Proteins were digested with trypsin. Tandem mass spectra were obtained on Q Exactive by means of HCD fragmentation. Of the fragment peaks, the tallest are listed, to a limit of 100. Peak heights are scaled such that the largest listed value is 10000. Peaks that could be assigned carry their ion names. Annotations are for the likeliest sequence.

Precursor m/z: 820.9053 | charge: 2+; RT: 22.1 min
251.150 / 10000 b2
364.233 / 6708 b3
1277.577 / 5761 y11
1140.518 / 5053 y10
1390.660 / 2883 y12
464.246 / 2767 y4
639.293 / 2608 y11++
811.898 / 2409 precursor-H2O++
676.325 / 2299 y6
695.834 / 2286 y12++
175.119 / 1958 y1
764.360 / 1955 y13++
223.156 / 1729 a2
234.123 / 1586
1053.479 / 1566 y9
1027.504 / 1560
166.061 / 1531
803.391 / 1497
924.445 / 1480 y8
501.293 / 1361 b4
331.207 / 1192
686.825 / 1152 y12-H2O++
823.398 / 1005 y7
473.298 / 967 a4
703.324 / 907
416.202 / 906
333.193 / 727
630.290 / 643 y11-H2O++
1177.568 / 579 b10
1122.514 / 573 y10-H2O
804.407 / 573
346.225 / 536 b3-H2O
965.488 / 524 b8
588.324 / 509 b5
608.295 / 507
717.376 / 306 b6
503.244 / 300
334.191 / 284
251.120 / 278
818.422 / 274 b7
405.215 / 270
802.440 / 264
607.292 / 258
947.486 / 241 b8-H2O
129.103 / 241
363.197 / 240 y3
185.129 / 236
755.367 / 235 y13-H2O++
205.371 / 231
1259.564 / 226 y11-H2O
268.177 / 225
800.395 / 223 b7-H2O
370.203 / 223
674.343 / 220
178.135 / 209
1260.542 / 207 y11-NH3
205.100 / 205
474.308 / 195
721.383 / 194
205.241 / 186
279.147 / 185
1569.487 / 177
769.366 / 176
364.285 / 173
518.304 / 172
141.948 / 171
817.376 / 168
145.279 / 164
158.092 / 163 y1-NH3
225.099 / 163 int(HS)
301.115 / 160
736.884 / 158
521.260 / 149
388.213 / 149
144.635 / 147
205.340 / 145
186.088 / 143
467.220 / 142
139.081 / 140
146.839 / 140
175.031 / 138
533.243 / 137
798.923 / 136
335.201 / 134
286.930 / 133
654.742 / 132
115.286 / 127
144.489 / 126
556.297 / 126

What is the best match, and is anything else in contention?
LHLHSETFPDTTSR
Confidence: almost certain, 99%

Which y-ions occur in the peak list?
y1, y3, y4, y6, y7, y8, y9, y10, y11, y12 and y13.